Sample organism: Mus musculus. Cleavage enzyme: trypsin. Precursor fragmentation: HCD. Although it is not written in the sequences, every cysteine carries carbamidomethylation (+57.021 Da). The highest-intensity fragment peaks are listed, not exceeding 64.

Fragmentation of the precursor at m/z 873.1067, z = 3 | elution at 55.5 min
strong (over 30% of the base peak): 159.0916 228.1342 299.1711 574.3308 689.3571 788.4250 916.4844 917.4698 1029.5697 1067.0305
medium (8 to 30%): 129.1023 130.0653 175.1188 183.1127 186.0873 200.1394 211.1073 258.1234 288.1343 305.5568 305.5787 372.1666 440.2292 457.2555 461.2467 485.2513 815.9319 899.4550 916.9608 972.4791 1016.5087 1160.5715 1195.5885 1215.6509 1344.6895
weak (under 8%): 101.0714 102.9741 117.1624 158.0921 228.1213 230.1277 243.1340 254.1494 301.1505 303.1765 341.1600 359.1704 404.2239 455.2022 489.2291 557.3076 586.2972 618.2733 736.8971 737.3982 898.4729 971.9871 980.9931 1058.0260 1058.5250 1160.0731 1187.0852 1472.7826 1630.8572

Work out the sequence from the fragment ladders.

Neutral precursor mass: 2616.298 Da, from m/z 873.1067 at charge 3+.

y ladder, read from the C-terminal end, beginning with water plus a proton (19.018):
y1 175.1188: +156.1010 = R
y2 303.1765: +128.0577 = Q
y3 404.2239: +101.0474 = T
y4 461.2467: +57.0228 = G
y5 574.3308: +113.0841 = L/I
y6 689.3571: +115.0263 = D
y7 788.4250: +99.0679 = V
y8 916.4844: +128.0594 = Q
y9 1029.5697: +113.0853 = L/I
y10 1215.6509: +186.0812 = W
y11 1344.6895: +129.0386 = E
y12 1472.7826: +128.0931 = K
y14 1630.8572: +158.0746 = a gap consistent with A + S, or G + T
From the final y ion to the whole peptide (MH+): 986.45 = unidentified residues

b ions: N-terminus first, starting mass one proton (1.007):
b2 228.1342: +227.1269 = a gap consistent with A + R, or L/I + N, or Q + V
b3 299.1711: +71.0369 = A
b4 485.2513: +186.0802 = W
b5 586.2972: +101.0459 = T

Given the precursor mass, the b ion at 586.2972 and the y ion at 1630.8572 break bonds that are 401.16 apart: unidentified residues

Partial sequence: <gap 227.1269>AWT<gap 401.16><gap 158.0746>KEWLQVDLGTQR. Any L could be I.

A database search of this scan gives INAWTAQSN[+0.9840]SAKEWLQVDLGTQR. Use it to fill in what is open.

IN weighs 227.127, for the gap of 227.1269.
AQSN[+0.9840] weighs 401.155, for the gap of 401.16.
SA weighs 158.069, for the gap of 158.0746.
Peptide mass: 2616.293 Da (calculated).

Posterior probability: 98%
Marked peaks:
228.1342 → b_2
574.3308 → y_5
299.1711 → b_3
916.4844 → y_8
689.3571 → y_6
159.0916 → immonium W
917.4698 → y_16²⁺ isotope
1029.5697 → y_9
788.4250 → y_7
1067.0305 → y_19²⁺
1215.6509 → y_10
1016.5087 → y_18²⁺
1344.6895 → y_11
461.2467 → y_4
815.9319 → y_14²⁺
972.4791 → y_17-NH3²⁺
916.9608 → y_16²⁺
258.1234 → int(AW)
175.1188 → y_1
211.1073 → b_2-NH3
457.2555 → a_4
1195.5885 → y_21²⁺
200.1394 → a_2
372.1666 → int(NAW)
899.4550 → y_8-NH3
485.2513 → b_4
186.0873 → int(NA)
288.1343 → int(WT)
158.0921 → y_1-NH3
1058.5250 → y_19-NH3²⁺
341.1600 → int(AWT-H2O)
898.4729 → y_8-H2O
586.2972 → b_5
1630.8572 → y_14
404.2239 → y_3
980.9931 → y_17²⁺
1160.0731 → y_20²⁺
737.3982 → y_12²⁺ isotope
101.0714 → immonium Q
359.1704 → int(AWT)
557.3076 → y_5-NH3
971.9871 → y_17-H2O²⁺
230.1277 → int(AW-CO)
301.1505 → int(TAQ)
303.1765 → y_2
1187.0852 → y_21-NH3²⁺
736.8971 → y_12²⁺
1472.7826 → y_12
1058.0260 → y_19-H2O²⁺